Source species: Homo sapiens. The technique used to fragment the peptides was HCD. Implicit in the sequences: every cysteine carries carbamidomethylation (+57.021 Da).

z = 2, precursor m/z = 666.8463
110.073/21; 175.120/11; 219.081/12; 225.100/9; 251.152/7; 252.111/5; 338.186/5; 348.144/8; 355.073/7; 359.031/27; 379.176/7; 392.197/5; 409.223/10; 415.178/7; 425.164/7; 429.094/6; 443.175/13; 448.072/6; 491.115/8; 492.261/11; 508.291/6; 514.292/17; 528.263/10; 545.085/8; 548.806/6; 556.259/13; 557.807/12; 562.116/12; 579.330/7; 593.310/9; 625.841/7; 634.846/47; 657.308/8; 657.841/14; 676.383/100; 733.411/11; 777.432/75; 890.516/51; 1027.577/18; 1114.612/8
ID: M(ox)ASHLTPAVYAR
Confidence: very high, 99%
Mods: oxidation on M1
Precursor error: +9.3 ppm
Source protein: Creatine kinase U-type, mitochondrial (CKMT1A, P12532)
Protein positions: 63-74
Protein's organism: Homo sapiens
Residues whose order the peaks leave open: M1-A2, Y10-A11
Assignments: {"175.120": "y1", "409.223": "y3", "508.291": "y4", "579.330": "y5", "676.383": "y6", "777.432": "y7", "890.516": "y8", "1027.577": "y9", "514.292": "y9++", "1114.612": "y10", "557.807": "y10++", "219.081": "b2", "443.175": "b4", "556.259": "b5", "657.308": "b6", "392.197": "y3-NH3", "548.806": "y10-H2O++", "379.176": "b4-CH4SO", "425.164": "b4-H2O", "492.261": "b5-CH4SO", "593.310": "b6-CH4SO", "415.178": "a4", "528.263": "a5", "634.846": "precursor-CH4SO++", "657.841": "precursor-H2O++", "225.100": "SH internal", "251.152": "HL internal", "338.186": "SHL internal", "110.073": "Imm-H"}